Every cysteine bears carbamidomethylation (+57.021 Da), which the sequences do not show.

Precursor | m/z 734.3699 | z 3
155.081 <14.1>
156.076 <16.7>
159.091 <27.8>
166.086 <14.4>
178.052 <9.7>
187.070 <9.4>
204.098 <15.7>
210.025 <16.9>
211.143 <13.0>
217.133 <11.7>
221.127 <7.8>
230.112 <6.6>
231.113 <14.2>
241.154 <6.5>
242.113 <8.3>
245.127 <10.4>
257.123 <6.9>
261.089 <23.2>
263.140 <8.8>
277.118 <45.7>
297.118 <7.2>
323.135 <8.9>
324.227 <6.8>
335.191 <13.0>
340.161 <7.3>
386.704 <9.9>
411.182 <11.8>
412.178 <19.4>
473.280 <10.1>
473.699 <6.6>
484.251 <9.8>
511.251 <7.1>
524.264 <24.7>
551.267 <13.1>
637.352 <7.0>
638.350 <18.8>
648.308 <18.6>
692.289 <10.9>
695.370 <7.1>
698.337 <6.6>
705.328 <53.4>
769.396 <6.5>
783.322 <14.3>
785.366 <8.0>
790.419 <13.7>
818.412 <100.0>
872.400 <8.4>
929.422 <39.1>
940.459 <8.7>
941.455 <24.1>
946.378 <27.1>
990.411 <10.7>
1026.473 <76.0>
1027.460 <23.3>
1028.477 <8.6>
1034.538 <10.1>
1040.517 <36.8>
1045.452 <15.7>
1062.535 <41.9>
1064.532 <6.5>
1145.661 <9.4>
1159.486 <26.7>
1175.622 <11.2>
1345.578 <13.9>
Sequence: (ac)-GTNPVHGLPFLPGSSFTDSTK, 99%
PTMs: acetylation on the N-terminus | Elemental formula: C99H149N25O32 | Calculated mass: 2200.0800 Da | Error: +3.6 ppm | Matched intensity: 41% | Cleavages seen: 13 of 20 | From protein: EF-hand domain-containing protein 1 (Efhc1, Q9D9T8) | Location: 2-22 | Precursor neutral mass: 2200.088 Da | Stretches of unproven order: G1-P4, P9-F10, T17-D18, S19-K21
Fragment assignments:
m/z 335.19: y3
m/z 551.27: y5
m/z 698.34: y6
m/z 785.37: y7
m/z 872.40: y8
m/z 929.42: y9
m/z 1026.47: y10
m/z 412.18: b4
m/z 511.25: b5
m/z 648.31: b6
m/z 705.33: b7
m/z 818.41: b8
m/z 1062.54: b10
m/z 1175.62: b11
m/z 297.12: b3-18
m/z 790.42: a8
m/z 1034.54: a10
m/z 242.11: int(PGS)

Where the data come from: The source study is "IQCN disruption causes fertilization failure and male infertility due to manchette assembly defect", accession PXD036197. Sample origin: Mus musculus. Conditions of this sample: strain: C57BL/6J; material: testis; time: 8 weeks of age; extract: calmodulin immunoprecipitation eluate. Proteins were proteolysed with trypsin. Instrument: Q Exactive HF. The software merged each recognised isotope cluster into one peak at charge 1.